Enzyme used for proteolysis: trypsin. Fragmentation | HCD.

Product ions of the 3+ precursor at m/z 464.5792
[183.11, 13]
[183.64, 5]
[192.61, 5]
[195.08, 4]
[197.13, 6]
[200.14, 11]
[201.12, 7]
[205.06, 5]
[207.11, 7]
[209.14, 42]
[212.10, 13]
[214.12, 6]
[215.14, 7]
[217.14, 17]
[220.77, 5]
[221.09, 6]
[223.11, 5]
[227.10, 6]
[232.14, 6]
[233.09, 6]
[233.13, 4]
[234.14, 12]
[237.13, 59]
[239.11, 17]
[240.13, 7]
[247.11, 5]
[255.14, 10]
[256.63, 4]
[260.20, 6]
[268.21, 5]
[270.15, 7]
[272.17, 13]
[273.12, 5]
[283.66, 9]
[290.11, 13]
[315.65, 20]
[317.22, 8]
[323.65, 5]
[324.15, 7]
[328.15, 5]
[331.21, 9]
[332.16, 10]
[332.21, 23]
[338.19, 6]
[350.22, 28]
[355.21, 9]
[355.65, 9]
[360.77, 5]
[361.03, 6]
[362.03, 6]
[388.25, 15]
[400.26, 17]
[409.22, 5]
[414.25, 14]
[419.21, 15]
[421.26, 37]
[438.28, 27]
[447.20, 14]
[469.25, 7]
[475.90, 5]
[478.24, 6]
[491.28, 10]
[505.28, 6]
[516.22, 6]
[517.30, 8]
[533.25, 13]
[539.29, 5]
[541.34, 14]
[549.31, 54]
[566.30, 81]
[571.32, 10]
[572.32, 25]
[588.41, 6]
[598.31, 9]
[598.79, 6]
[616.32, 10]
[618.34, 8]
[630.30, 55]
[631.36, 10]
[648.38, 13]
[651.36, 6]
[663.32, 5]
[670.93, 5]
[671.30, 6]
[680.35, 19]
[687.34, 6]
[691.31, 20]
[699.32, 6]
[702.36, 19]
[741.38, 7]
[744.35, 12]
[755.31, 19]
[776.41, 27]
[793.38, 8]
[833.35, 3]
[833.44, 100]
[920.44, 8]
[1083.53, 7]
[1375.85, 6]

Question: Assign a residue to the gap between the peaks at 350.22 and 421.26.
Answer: The gap is 71.04, which matches alanine (A), residue mass 71.04.

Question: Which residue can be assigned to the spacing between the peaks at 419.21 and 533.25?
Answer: Spacing 114.04 -> asparagine (N), residue mass 114.04.

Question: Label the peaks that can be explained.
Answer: 272.17 (y2), 419.21 (y3), 533.25 (y4), 630.30 (y5), 315.65 (y5++), 744.35 (y6), 237.13 (b2), 350.22 (b3), 421.26 (b4), 549.31 (b5), 648.38 (b6), 255.14 (y2-NH3), 355.21 (y3-CH4SO), 469.25 (y4-CH4SO), 516.22 (y4-NH3), 566.30 (y5-CH4SO), 283.66 (y5-CH4SO++), 680.35 (y6-CH4SO), 332.21 (b3-H2O), 631.36 (b6-NH3), 209.14 (a2)

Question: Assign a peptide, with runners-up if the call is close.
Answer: HVIAQVNPNM[Oxidation]PR (99%)

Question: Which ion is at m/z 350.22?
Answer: The peak at m/z 350.22 belongs to b3, i.e. the first 3 residues (HVI), charge 1+.

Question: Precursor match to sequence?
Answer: Compared with the calculated m/z (464.5786), the error amounts to +1.3 ppm.

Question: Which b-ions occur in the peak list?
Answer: b2, b3, b4, b5 and b6.

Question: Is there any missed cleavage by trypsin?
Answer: No.